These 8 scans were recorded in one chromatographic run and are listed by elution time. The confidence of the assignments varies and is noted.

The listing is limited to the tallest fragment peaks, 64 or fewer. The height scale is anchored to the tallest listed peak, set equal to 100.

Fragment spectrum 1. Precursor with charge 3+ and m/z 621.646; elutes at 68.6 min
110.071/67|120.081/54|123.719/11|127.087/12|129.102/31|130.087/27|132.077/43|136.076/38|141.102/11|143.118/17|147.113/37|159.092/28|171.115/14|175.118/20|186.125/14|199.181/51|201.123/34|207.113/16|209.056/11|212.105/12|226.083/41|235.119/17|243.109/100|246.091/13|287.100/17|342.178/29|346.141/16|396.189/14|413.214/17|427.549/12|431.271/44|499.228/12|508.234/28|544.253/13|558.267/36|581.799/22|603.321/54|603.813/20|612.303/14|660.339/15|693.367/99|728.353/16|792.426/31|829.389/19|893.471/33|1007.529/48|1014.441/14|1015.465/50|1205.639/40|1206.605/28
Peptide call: NQVAMNPTNTVFDAK[+57.0215]R
Confidence: more likely than not
Lower-ranked matches: n/a
Peaks accounted for:
y(1)+: 175.12
y(3)+: 431.27
y(5)+: 693.37
y(6)+: 792.43
y(7)+: 893.47
y(8)+: 1007.53
y(10)+: 1205.64
y(10)++: 603.32
y(11)++: 660.34
b(2)+: 243.11
b(3)+: 342.18
b(4)+: 413.21
b(5)+: 544.25
b(2)-NH3+: 226.08
b(4)-NH3+: 396.19
int. TV: 201.12
int. MN: 246.09
immonium F: 120.08

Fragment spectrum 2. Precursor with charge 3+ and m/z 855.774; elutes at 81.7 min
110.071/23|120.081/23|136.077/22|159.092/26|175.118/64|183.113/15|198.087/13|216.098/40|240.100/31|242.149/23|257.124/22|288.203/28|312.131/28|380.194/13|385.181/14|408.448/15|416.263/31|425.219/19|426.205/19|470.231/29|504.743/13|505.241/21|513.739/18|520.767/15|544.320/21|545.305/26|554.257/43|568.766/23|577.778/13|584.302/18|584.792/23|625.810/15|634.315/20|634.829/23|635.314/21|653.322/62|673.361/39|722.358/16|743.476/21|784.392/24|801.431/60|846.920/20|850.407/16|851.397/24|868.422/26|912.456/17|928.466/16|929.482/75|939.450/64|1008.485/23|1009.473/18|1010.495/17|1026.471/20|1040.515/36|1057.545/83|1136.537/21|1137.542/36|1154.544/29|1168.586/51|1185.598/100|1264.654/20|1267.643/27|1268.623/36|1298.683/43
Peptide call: SSHLEVSQASQLLQQQQQQ[+0.9840]QLR
Confidence: about even
Lower-ranked matches: SSHLEVSQASQLLQQQQQ[+0.9840]QQLR (about even); SSHLEVSQASQLLQQQQQQQ[+0.9840]LR (less likely)
Positional isomers that this scan does not fully resolve.
Protein: Nuclear receptor corepressor 1 (Ncor1, Q60974) | Species: Mus musculus
Peaks accounted for (top candidate):
y(1)+: 175.12
y(2)+: 288.20
y(3)+: 416.26
y(4)+: 545.31
y(5)+: 673.36
y(6)+: 801.43
y(7)+: 929.48
y(8)+: 1057.55
y(9)+: 1185.60
y(10)+: 1298.68
b(3)+: 312.13
b(4)+: 425.22
b(5)+: 554.26
b(6)+: 653.32
b(8)+: 868.42
b(9)+: 939.45
b(9)++: 470.23
b(10)+: 1026.47
b(10)++: 513.74
b(11)+: 1154.54
b(11)++: 577.78
b(12)+: 1267.64
b(12)++: 634.32
y(6)-NH3+: 784.39
y(7)-NH3+: 912.46
y(8)-NH3+: 1040.52
y(8)-NH3++: 520.77
y(9)-NH3+: 1168.59
y(9)-NH3++: 584.79
b(6)-H2O+: 635.31
b(7)-H2O+: 722.36
b(8)-H2O+: 850.41
b(8)-NH3+: 851.40
b(8)-NH3++: 426.21
b(10)-H2O+: 1008.49
b(10)-NH3+: 1009.47
b(10)-H2O++: 504.74
b(10)-NH3++: 505.24
b(11)-H2O+: 1136.54
b(11)-H2O++: 568.77
b(12)-NH3++: 625.81
int. SQ-H2O: 198.09
int. SQ: 216.10
int. QL: 242.15
int. QQ: 257.12
int. HLE: 380.19
int. QQQ: 385.18
immonium H: 110.07

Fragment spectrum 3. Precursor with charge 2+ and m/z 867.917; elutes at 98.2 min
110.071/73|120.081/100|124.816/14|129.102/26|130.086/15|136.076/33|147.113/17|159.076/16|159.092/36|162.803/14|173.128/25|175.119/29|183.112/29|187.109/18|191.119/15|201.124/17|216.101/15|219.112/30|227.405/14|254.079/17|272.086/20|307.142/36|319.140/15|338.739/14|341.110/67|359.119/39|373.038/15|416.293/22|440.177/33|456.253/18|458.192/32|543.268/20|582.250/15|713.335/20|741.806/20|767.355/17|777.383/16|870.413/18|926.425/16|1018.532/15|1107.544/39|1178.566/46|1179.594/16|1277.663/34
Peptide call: [+42.0106]-NDSVVAGGGAIEM[+15.9949]ELSK
Confidence: less likely
Lower-ranked matches: n/a
Peaks accounted for:
y(1)+: 147.11
y(11)+: 1107.54
y(12)+: 1178.57
y(13)+: 1277.66
b(2)+: 272.09
b(3)+: 359.12
b(4)+: 458.19
y(1)-H2O+: 129.10
y(1)-NH3+: 130.09
b(2)-H2O+: 254.08
b(3)-H2O+: 341.11
b(4)-H2O+: 440.18

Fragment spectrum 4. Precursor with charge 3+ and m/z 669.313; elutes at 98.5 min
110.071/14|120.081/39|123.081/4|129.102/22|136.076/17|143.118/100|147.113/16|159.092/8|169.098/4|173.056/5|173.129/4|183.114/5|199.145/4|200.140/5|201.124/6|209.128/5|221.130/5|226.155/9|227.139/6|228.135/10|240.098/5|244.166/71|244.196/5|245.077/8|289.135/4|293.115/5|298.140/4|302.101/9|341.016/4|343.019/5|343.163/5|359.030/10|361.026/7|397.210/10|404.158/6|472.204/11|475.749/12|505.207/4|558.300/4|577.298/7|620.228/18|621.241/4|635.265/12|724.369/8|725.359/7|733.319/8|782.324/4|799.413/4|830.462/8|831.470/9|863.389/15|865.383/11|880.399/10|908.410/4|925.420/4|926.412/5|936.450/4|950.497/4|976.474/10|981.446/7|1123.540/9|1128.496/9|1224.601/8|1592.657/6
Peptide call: [+57.0215]-IGDEYFTFITDC[+57.0215]KDPK
Confidence: more likely than not
Lower-ranked matches: n/a
Peaks accounted for:
y(1)+: 147.11
y(2)+: 244.17
y(7)+: 863.39
y(8)+: 976.47
y(9)+: 1123.54
y(10)+: 1224.60
b(2)+: 228.14
b(3)+: 343.16
b(4)+: 472.20
b(5)+: 635.27
b(6)+: 782.32
y(1)-H2O+: 129.10
y(2)-H2O+: 226.16
y(2)-NH3+: 227.14
b(7)-H2O+: 865.38
a(1)+: 143.12
a(2)+: 200.14
int. GD: 173.06
int. DE: 245.08
int. C[+57.0215]K: 289.14
int. EY: 293.12
int. GDE: 302.10
int. DC[+57.0215]K: 404.16
int. TDC[+57.0215]K: 505.21
immonium F: 120.08
immonium Y: 136.08

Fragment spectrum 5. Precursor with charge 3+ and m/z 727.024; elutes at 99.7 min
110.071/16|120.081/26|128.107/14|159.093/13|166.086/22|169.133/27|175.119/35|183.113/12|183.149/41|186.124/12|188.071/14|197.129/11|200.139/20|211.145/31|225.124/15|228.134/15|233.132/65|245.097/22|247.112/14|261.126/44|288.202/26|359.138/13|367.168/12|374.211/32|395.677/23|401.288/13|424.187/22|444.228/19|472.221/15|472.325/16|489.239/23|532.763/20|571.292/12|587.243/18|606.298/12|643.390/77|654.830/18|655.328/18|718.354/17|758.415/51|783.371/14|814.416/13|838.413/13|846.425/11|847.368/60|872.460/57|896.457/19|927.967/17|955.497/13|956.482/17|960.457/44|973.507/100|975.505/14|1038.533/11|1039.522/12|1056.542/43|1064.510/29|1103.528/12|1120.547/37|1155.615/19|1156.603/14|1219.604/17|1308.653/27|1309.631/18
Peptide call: MLLDPM[+31.9898]GGIVM[+15.9949]TNDGNAILR
Confidence: about even
Lower-ranked matches: M[+31.9898]LLDPMGGIVM[+15.9949]TNDGNAILR (less likely)
Positional isomers that this scan does not fully resolve.
Protein: T-complex protein 1 subunit gamma (Cct3, P80318) | Species: Mus musculus
Peaks accounted for (top candidate):
y(1)+: 175.12
y(2)+: 288.20
y(3)+: 401.29
y(4)+: 472.33
y(6)+: 643.39
y(7)+: 758.42
y(8)+: 872.46
y(9)+: 973.51
y(10)+: 1120.55
y(11)+: 1219.60
b(8)+: 847.37
b(9)+: 960.46
y(9)-H2O+: 955.50
y(9)-NH3+: 956.48
y(10)-CH4SO+: 1056.54
y(11)-CH4SO+: 1155.62
int. GGI: 228.13

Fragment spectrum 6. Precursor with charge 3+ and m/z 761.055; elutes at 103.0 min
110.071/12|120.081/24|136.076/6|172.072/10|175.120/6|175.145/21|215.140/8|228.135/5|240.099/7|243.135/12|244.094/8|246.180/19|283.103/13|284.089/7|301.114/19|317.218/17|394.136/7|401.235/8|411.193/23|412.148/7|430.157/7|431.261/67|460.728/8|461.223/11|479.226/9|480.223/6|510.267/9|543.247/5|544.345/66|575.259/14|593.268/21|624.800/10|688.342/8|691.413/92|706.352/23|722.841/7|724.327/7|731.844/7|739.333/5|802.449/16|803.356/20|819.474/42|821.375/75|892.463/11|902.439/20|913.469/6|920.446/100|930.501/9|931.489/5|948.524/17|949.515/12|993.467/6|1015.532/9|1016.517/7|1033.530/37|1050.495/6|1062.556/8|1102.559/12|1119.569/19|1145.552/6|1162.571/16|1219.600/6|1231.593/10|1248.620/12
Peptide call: no reliable match

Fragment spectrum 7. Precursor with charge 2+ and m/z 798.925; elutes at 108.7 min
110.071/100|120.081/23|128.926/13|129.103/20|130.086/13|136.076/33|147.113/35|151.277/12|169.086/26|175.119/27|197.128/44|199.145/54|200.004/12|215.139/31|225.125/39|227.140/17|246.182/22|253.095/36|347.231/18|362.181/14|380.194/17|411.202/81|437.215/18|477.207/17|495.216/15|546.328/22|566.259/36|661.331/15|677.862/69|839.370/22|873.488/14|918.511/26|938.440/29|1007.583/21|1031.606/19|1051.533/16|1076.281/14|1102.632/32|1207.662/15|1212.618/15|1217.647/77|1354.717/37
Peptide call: [+42.0106]-SLHDALC[+57.0215]VLAQTVK
Confidence: highly likely
Lower-ranked matches: n/a
Molecular formula: C69H117N19O22S | Calculated mass: 1595.8341 Da | Bonds covered: 11 of 13 | Protein: T-complex protein 1 subunit beta (Cct2, P80314) | Species: Mus musculus | Order not fixed by the main ion series: S1-L2, A10-Q11
Peaks accounted for:
y(1)+: 147.11
y(2)+: 246.18
y(3)+: 347.23
y(5)+: 546.33
y(8)+: 918.51
y(9)+: 1031.61
y(10)+: 1102.63
y(11)+: 1217.65
y(12)+: 1354.72
y(12)++: 677.86
b(3)+: 380.19
b(4)+: 495.22
b(5)+: 566.26
b(7)+: 839.37
b(8)+: 938.44
b(9)+: 1051.53
y(1)-H2O+: 129.10
y(1)-NH3+: 130.09
b(2)-H2O+: 225.13
b(3)-H2O+: 362.18
b(4)-H2O+: 477.21
b(6)-H2O+: 661.33
a(2)+: 215.14
int. HD: 253.10
int. LHDA: 437.22
immonium H: 110.07

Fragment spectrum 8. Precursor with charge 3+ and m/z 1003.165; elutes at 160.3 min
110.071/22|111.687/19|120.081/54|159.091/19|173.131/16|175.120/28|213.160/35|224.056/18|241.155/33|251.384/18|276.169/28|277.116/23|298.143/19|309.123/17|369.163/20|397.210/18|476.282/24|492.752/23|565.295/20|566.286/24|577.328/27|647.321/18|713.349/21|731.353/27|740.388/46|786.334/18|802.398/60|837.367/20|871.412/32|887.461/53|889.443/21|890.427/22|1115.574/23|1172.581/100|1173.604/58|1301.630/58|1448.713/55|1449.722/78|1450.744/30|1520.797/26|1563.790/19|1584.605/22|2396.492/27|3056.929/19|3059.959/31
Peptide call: [+26.0157]-TLSSSTQASLEIDSLFEGIDFYTSITR
Confidence: more likely than not
Lower-ranked matches: n/a
Peaks accounted for:
y(1)+: 175.12
y(2)+: 276.17
y(4)+: 476.28
y(5)+: 577.33
y(6)+: 740.39
y(7)+: 887.46
y(9)+: 1115.57
y(10)+: 1172.58
y(11)+: 1301.63
y(12)+: 1448.71
b(2)+: 241.16
b(7)+: 731.35
b(8)+: 802.40
b(9)+: 889.44
y(8)-H2O++: 492.75
b(4)-H2O+: 397.21
b(7)-H2O+: 713.35
b(9)-H2O+: 871.41
a(2)+: 213.16
int. FE: 277.12
immonium F: 120.08
y(12)+ isotope: 1449.72

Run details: The material is from Mus musculus. The study asks how neurodevelopmental disorder genes TBLR1, ANKRD11 and SETD5 assemble with the NCoR corepressor into a SET3C-like complex, and whether pathogenic missense mutations disrupt it. Tagged wild-type or mutant baits (TBLR1-mCherry in TBLR1-null Flp-In T-REx 293 cells, EGFP-ANKRD11, EGFP-SETD5) were immunoprecipitated in triplicate transfections and co-purifying proteins were identified by mass spectrometry. Conditions of this sample: strain: Flp-In T-REx 293; material: cells; genotype: TBLR1 knockout; treatment: bait: wild-type TBLR1-mCherry. Proteins were digested with trypsin. The method of fragmentation was HCD.